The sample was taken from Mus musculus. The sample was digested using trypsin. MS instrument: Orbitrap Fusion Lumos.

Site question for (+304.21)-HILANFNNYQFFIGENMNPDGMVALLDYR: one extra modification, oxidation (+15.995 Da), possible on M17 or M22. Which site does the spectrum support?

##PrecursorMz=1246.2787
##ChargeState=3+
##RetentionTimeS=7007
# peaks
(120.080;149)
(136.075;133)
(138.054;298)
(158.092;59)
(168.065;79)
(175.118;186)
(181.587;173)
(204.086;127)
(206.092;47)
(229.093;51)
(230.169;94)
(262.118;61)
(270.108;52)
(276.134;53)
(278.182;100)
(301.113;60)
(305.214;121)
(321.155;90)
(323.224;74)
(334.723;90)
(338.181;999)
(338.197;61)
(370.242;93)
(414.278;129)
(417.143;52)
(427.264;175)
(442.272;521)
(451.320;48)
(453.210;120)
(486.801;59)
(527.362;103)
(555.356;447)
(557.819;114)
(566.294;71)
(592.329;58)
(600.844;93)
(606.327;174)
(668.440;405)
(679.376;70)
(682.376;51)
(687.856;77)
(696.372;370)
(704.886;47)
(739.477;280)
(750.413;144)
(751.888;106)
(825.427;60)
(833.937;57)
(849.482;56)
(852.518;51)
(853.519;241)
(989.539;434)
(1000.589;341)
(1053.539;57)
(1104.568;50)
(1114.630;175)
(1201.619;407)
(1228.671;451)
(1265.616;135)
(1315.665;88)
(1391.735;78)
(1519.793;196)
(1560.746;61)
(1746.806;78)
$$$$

The peptide is (+304.21)-HILANFNNYQFFIGENMNPDGM(+15.99)VALLDYR, with the modification on M22. Agreement with y9 at 1053.539 and y11 at 1265.616 is found for M22 but not for M17.

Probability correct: 0.99
Ions assigned:
m/z 120.080: imm(F)
m/z 136.075: imm(Y)
m/z 158.092: y1-NH3
m/z 175.118: y1
m/z 229.093: internal-NN
m/z 262.118: internal-NF
m/z 270.108: internal-PDG
m/z 276.134: internal-QF
m/z 278.182: b2²⁺
m/z 301.113: internal-GEN
m/z 305.214: intact tag
m/z 321.155: y2-NH3
m/z 334.723: b3²⁺
m/z 338.181: y2
m/z 370.242: b4²⁺
m/z 414.278: a1
m/z 417.143: internal-PDGM(+15.99)
m/z 427.264: b5²⁺
m/z 442.272: b1
m/z 453.210: y3
m/z 527.362: a2
m/z 555.356: b2
m/z 557.819: b7²⁺
m/z 566.294: y4
m/z 606.327: b8-NH3²⁺
m/z 668.440: b3
m/z 679.376: y5
m/z 687.856: b9-NH3²⁺
m/z 696.372: b9²⁺
m/z 739.477: b4
m/z 750.413: y6
m/z 751.888: b10-NH3²⁺
m/z 825.427: b11-NH3²⁺
m/z 833.937: b11²⁺
m/z 849.482: y7
m/z 853.519: b5
m/z 989.539: y9-CH4SO
m/z 1000.589: b6
m/z 1053.539: y9
m/z 1104.568: y10-CH4SO
m/z 1114.630: b7
m/z 1201.619: y11-CH4SO
m/z 1228.671: b8
m/z 1265.616: y11
m/z 1315.665: y12-CH4SO
m/z 1391.735: b9
m/z 1519.793: b10
m/z 1560.746: y14-CH4SO
m/z 1746.806: y16-CH4SO